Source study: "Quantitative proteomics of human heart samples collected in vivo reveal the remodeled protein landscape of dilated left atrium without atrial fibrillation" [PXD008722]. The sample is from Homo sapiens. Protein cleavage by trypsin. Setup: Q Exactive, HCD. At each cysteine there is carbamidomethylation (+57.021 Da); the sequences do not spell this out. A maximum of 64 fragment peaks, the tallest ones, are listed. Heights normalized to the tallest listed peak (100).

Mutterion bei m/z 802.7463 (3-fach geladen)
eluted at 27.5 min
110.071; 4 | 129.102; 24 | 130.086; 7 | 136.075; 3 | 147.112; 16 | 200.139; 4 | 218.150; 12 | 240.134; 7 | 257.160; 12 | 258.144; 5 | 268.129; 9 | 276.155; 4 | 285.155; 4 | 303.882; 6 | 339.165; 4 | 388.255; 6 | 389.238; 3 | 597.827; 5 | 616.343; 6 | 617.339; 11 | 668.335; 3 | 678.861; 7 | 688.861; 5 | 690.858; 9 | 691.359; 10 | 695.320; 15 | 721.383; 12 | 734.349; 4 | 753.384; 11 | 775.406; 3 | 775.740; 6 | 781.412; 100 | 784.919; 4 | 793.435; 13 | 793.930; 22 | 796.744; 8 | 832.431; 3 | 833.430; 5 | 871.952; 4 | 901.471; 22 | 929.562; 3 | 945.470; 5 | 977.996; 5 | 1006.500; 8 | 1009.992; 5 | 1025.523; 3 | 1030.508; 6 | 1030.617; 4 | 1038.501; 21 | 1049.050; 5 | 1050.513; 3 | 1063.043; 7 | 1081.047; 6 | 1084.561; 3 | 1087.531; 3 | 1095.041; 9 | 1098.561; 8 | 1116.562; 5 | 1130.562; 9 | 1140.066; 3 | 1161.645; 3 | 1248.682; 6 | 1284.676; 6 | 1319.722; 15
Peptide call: RSITVTQDEGIRPSTTM(ox)EGLAK
ID confidence: very strong, 99%
Other contenders: none
Calculated monoisotopic mass: 2405.2220 Da
Error: -2.1 ppm
Bonds covered: 10 of 21
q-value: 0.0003
Species: Homo sapiens
Order not shown by the fragments: R1-D8, I11-R12, P13-T16
Fragment matches:
147.112: y(1)
218.150: y(2)
388.255: y(4)
1050.513: y(10)
688.861: y(13)++
753.384: y(14)++
901.471: b(8)
1030.508: b(9)
1087.531: b(10)
678.861: b(12)++
871.952: b(16)++
945.470: b(17)++
1009.992: b(18)++
1038.501: b(19)++
1095.041: b(20)++
1130.562: b(21)++
129.102: y(1)-H2O
130.086: y(1)-NH3
200.139: y(2)-H2O
721.383: y(14)-CH4SO++
1116.562: y(21)-H2O++
781.412: parent-CH4SO+++
796.744: parent-H2O+++